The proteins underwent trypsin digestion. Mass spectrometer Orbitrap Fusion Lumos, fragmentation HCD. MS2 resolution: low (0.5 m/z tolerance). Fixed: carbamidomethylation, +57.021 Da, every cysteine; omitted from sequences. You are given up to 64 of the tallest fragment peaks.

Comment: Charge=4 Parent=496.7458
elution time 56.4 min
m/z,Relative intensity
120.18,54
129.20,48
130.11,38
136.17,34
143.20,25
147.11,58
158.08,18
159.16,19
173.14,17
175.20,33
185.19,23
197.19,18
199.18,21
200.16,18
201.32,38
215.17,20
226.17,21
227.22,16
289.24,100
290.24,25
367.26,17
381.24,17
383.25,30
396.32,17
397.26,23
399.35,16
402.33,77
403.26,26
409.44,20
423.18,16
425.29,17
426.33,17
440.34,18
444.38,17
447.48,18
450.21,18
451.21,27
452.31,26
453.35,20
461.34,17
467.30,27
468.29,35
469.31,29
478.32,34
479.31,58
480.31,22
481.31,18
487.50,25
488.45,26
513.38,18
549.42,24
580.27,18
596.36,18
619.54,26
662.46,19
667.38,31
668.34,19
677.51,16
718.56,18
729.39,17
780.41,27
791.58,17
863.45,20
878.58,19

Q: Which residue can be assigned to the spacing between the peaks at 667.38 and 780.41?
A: A difference of 113.03 is observed; it matches leucine or isoleucine (L/I), residue mass 113.08.

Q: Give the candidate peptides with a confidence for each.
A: DDLHDAITKLDDTELGGR, 99%

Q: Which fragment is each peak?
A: y3 = 289.24 | y4 = 402.33 | y1 = 175.20 | b6 = 667.38 | b7 = 780.41 | b11++ = 619.54 | y9++ = 488.45 | y4 13C = 403.26 | b8-H2O = 863.45 | y2-NH3 = 215.17 | b5 = 596.36 | y5-H2O = 513.38 | b13-H2O++ = 718.56 | y7-H2O = 729.39

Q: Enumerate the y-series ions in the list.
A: y1, y3, y4 and y9.

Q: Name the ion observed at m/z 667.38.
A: m/z 667.38 is b6: the first 6 residues (DDLHDA), charge 1+.

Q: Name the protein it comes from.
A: RRM domain-containing protein (A0A913WV38), residues 169 to 186 (shared; other genes: 1).